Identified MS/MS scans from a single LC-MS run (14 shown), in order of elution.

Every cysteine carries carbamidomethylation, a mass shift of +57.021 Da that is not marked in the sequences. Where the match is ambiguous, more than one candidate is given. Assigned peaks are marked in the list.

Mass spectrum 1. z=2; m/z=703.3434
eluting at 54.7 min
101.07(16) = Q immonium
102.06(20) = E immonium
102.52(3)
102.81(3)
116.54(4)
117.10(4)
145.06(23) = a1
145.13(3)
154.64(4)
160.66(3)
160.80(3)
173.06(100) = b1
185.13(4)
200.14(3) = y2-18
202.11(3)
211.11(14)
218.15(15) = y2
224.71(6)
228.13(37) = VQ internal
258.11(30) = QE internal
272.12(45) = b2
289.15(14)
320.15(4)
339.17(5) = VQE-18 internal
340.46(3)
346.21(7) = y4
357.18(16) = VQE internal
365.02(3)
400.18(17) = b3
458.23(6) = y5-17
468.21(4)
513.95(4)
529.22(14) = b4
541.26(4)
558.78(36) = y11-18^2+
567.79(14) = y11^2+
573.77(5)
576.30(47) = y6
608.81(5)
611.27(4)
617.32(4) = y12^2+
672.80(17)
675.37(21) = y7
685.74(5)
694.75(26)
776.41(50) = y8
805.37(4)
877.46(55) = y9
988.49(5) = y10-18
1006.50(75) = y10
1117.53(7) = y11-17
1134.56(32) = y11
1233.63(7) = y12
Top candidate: [+43.0058]-EVQETTVTEGAAK (confidence 99%)
Bonds covered: 9 of 12; Taxon: Homo sapiens; Residues whose order the peaks leave open: T8-E9, G10-A11, A12-K13

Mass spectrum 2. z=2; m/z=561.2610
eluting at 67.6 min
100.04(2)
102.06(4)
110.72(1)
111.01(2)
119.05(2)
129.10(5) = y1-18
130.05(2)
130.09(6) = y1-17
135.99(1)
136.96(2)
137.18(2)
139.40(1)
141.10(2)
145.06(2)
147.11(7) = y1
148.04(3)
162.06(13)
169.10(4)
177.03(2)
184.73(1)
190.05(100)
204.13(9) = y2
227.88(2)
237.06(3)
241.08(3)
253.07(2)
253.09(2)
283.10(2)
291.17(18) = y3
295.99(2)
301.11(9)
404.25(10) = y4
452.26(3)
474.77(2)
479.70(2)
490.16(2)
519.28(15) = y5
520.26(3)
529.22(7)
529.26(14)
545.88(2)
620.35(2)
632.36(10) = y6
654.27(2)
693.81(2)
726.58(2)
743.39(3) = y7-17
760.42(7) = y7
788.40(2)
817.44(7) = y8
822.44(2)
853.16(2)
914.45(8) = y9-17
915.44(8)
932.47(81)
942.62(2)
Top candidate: [+43.0058]-M[+15.9949]NGQLDLSGK (confidence 90%)
Bonds covered: 8 of 9; Taxon: Homo sapiens; Residues whose order the peaks leave open: M1-N2

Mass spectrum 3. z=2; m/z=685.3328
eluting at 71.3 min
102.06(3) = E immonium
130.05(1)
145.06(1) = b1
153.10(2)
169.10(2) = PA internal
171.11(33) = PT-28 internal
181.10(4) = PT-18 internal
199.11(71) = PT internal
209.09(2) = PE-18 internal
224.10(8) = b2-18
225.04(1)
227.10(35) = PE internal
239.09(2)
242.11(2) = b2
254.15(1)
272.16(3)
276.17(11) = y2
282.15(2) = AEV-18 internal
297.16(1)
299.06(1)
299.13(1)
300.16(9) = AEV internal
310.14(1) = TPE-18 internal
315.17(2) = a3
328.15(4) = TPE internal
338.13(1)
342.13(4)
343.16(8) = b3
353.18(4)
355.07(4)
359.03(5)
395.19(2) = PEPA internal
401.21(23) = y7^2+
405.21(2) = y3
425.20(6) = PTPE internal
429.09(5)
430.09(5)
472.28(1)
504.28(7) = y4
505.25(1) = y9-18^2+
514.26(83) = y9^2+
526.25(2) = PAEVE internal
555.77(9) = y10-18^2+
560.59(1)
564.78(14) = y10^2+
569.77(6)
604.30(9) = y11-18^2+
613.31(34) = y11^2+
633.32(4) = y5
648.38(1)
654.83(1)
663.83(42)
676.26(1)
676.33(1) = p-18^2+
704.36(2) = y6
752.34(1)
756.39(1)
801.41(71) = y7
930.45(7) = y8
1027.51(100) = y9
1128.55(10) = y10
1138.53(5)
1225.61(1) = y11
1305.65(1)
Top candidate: [+43.0058]-TPTPEPAEVETR (confidence 99%)
Bonds covered: 10 of 11; Taxon: Homo sapiens; Residues whose order the peaks leave open: T11-R12

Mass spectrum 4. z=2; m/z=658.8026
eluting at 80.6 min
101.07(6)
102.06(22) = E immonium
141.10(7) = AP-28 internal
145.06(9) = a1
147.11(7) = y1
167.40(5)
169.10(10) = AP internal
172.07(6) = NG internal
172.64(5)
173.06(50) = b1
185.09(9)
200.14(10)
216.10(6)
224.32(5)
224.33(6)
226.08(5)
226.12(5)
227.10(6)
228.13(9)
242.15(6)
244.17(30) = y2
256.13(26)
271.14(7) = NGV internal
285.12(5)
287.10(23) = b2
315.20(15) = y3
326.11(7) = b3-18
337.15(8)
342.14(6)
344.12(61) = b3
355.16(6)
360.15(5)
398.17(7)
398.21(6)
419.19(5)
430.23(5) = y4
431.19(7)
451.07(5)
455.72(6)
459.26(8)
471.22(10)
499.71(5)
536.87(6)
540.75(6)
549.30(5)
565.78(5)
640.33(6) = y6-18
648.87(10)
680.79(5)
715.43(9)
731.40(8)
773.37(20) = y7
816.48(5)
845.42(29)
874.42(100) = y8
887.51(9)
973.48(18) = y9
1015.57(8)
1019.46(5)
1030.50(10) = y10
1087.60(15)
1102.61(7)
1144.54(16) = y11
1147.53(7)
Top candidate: [+43.0058]-ENGVTDDLDAPK (confidence 99%)
Bonds covered: 9 of 11; Taxon: Homo sapiens; Residues whose order the peaks leave open: D6-L8

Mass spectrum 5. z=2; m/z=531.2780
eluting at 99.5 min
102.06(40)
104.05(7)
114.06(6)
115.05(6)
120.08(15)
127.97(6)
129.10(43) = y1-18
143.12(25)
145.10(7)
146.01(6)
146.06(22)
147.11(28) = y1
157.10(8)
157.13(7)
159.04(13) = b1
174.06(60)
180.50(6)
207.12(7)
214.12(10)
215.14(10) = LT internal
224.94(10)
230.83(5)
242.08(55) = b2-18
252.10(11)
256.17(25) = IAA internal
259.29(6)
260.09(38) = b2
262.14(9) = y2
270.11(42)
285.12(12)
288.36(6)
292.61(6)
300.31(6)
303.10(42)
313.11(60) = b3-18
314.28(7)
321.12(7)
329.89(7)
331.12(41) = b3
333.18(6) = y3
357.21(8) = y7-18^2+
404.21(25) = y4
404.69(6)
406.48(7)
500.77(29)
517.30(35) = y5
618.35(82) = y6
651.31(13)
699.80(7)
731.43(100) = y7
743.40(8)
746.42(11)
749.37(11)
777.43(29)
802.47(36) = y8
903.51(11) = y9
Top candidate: [+43.0058]-DTALTIAADK (confidence 99%)
Bonds covered: 9 of 9; Residues whose order the peaks leave open: none

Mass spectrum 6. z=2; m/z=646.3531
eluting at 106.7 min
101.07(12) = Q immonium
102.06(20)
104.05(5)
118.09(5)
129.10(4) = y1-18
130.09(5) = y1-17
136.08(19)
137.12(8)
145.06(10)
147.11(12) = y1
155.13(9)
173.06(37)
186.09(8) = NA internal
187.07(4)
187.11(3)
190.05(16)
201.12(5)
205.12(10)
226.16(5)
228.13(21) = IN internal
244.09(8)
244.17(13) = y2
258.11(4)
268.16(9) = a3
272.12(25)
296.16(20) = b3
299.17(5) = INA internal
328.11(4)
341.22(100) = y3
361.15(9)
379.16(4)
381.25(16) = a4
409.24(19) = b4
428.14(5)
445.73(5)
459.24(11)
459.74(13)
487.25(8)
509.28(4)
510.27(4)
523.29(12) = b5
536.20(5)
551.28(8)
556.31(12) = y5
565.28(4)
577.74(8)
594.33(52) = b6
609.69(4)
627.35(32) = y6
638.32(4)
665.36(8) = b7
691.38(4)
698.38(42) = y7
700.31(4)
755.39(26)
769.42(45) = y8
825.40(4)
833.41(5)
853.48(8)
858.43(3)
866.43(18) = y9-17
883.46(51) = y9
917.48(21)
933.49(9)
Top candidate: [-17.0265]-QAIINAAASQPPK (confidence 99%)
Bonds covered: 9 of 12; Taxon: Homo sapiens; Residues whose order the peaks leave open: Q1-I3, S9-Q10

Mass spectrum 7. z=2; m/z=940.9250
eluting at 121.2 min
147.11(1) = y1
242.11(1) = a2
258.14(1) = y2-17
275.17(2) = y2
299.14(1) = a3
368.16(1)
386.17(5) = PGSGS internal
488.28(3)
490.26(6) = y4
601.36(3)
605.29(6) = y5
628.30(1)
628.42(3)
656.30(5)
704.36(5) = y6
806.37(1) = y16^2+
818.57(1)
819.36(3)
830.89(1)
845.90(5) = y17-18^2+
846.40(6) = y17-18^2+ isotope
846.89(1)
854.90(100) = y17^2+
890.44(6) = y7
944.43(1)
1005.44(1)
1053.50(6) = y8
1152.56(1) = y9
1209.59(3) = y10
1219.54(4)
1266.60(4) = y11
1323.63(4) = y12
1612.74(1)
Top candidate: [+43.0058]-EPGSGSGGGVYWVDSQQK (confidence 99%)
Bonds covered: 13 of 17; Taxon: Homo sapiens; Residues whose order the peaks leave open: G3-S6, S15-Q16

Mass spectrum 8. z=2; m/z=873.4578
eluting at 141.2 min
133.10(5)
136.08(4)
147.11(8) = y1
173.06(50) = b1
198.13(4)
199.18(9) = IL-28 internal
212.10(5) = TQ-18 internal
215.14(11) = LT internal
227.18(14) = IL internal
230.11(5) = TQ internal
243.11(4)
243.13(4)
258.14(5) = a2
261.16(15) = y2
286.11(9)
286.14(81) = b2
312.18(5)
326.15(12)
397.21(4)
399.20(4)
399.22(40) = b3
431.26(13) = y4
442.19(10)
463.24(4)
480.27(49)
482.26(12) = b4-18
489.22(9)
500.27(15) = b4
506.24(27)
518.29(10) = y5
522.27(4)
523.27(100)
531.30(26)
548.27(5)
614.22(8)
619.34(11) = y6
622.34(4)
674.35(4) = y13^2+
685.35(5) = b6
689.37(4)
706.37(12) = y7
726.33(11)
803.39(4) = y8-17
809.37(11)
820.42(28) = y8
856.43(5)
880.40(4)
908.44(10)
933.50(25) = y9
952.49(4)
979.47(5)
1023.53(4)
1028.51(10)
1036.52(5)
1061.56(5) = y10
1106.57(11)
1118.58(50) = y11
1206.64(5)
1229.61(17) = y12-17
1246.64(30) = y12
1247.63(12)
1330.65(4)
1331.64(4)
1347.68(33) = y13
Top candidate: [+43.0058]-EILTQGQINSTSGLNK (confidence 99%)
Bonds covered: 14 of 15; Taxon: Homo sapiens; Residues whose order the peaks leave open: G13-L14

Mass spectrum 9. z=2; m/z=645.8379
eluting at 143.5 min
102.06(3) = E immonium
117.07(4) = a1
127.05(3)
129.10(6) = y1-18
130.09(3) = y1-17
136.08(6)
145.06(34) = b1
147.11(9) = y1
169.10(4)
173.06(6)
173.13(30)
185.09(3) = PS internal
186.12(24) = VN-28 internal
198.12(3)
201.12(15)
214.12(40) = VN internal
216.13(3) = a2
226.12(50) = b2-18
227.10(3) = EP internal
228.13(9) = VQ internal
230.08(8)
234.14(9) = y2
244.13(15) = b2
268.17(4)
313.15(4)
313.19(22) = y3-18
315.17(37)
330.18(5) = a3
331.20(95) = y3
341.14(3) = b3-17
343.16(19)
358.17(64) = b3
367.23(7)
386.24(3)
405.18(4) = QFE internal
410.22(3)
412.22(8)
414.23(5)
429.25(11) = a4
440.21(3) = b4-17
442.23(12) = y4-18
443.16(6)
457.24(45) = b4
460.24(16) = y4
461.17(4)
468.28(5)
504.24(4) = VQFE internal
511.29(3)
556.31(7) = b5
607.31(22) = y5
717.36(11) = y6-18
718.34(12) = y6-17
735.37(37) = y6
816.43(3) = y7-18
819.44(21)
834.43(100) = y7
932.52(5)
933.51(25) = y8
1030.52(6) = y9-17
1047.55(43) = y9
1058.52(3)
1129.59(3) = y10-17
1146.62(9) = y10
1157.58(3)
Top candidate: [+43.0058]-TVNVVQFEPSK (confidence 99%)
Bonds covered: 10 of 10; Taxon: Homo sapiens; Residues whose order the peaks leave open: none

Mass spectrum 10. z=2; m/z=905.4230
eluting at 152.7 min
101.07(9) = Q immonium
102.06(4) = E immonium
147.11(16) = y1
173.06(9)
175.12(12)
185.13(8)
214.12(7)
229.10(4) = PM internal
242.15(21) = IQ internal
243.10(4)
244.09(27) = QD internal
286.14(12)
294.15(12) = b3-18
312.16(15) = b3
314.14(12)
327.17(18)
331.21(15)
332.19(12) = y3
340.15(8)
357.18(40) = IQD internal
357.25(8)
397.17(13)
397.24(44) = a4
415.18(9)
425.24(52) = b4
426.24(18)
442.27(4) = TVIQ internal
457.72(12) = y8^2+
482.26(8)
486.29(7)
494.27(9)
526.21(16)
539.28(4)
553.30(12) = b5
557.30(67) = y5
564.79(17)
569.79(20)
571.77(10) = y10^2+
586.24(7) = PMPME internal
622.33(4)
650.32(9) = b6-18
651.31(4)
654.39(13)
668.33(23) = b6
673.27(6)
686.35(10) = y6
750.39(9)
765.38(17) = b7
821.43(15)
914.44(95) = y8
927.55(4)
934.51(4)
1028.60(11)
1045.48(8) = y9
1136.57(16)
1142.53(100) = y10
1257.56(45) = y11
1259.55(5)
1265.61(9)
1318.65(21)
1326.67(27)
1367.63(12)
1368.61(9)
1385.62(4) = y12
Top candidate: [-17.0265]-QTVIQDPMPMEPQGQK (confidence 90%)
Bonds covered: 10 of 15; Taxon: Homo sapiens; Residues whose order the peaks leave open: Q1-V3, P9-M10, P12-Q13, G14-Q15

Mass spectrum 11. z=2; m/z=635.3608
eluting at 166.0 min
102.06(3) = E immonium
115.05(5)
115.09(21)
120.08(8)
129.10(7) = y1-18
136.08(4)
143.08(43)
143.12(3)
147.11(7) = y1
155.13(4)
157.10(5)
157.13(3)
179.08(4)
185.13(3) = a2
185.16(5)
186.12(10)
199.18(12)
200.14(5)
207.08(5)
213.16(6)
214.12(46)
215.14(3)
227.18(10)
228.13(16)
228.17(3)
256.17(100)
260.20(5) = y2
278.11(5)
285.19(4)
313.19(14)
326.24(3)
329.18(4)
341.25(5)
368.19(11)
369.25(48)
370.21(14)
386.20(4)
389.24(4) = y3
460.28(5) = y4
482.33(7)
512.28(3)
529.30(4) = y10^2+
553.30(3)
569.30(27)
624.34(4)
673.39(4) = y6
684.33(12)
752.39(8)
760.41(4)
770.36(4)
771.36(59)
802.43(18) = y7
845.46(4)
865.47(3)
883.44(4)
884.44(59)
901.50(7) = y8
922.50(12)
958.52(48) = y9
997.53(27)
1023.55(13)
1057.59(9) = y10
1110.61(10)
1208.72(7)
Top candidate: [+42.0106]-GIVGVENVAELK (confidence 90%)
Bonds covered: 9 of 11; Taxon: Homo sapiens; Residues whose order the peaks leave open: G1-I2, N7-V8

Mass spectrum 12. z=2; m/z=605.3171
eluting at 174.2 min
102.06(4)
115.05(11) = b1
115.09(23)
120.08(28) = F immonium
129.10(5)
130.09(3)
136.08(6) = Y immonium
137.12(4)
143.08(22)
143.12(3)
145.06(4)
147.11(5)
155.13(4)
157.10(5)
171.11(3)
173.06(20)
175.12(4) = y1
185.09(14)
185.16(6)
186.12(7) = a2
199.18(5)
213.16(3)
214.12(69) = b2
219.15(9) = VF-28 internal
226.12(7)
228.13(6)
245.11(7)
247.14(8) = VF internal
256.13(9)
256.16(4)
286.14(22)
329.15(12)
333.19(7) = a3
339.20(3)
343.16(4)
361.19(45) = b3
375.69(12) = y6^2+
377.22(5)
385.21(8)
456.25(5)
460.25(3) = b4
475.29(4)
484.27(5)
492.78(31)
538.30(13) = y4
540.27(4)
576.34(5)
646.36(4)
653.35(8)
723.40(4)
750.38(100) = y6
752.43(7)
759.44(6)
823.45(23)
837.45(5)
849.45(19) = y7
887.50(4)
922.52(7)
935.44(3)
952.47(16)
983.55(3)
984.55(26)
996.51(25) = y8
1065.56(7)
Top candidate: [+43.0058]-AVFVPDIYSR (confidence 99%)
Bonds covered: 6 of 9; Taxon: Homo sapiens; Residues whose order the peaks leave open: P5-D6, I7-S9

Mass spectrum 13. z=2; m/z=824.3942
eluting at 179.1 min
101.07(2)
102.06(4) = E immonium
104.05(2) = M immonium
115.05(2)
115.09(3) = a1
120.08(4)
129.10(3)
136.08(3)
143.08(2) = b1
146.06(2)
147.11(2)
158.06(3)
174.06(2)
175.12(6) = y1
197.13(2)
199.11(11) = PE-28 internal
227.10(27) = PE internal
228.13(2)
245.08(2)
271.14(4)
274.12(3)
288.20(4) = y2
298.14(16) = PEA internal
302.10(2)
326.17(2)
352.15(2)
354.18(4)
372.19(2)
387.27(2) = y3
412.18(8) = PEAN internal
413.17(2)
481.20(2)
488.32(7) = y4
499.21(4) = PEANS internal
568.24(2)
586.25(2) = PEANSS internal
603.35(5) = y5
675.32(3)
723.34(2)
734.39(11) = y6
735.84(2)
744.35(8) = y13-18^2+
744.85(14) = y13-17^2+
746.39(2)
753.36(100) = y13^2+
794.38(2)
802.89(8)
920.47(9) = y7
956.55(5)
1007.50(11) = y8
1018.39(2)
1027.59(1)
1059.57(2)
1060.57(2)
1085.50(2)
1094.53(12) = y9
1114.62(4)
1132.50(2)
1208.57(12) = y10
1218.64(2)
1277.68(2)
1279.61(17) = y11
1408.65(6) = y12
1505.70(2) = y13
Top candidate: [+43.0058]-VPEANSSWMDTVIR (confidence 99%)
Bonds covered: 13 of 13; Taxon: Homo sapiens; Residues whose order the peaks leave open: none

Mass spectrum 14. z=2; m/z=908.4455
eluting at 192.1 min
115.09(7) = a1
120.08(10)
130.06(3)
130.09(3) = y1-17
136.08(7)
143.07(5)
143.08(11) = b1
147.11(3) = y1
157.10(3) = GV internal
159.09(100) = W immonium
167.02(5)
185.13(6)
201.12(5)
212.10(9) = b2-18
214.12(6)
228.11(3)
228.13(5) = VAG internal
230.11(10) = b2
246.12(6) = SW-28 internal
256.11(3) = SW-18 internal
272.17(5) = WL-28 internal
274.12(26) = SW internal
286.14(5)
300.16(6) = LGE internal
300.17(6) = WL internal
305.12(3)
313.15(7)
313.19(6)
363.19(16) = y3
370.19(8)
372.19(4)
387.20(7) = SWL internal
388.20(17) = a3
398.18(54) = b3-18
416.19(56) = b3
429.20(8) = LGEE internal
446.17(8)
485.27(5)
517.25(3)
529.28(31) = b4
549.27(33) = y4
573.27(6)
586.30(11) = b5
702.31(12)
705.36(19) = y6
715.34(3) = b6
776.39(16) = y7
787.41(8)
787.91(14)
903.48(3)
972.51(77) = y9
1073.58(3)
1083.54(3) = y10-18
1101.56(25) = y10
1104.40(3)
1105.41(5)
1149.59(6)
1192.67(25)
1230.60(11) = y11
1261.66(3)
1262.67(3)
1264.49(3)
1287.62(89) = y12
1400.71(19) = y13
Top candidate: [+43.0058]-VSWLGEEPVAGVWSEK (confidence 99%)
Bonds covered: 12 of 15; Taxon: Homo sapiens; Residues whose order the peaks leave open: P8-V9, G11-V12, S14-E15

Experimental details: This sample is of Homo sapiens origin. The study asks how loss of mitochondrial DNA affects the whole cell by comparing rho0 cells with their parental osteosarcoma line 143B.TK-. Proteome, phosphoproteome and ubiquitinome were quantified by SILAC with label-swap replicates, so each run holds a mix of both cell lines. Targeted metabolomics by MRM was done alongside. Experimental condition: material: cells; strain: 143B.TK- and its rho0 derivative (mixed); method: SILAC labelling, Q Exactive; silac mix: rho0 cells versus parental 143B.TK- cells. Protein digestion was performed with trypsin. Fragmented by HCD.